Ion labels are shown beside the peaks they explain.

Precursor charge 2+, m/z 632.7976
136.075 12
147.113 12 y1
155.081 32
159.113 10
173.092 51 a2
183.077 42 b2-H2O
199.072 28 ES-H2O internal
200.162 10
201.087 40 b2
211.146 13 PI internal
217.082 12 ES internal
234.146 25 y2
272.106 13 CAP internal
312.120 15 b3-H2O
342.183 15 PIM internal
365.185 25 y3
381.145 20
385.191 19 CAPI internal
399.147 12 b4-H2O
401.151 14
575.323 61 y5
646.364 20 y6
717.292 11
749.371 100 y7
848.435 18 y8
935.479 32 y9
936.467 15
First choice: EAESVCAPIMSK (99%)
Modified residues: none
Chemical formula: C52H89N13O19S2
Calculated monoisotopic mass: 1263.5839 Da
Intensity explained: 82%
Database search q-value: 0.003
Measured neutral mass: 1263.581 Da
Order not fixed by the main ion series: E1-A2, P8-I9

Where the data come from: Sample conditions: organism: Plasmodium falciparum. Proteins were cut into peptides with trypsin. The method of fragmentation was HCD.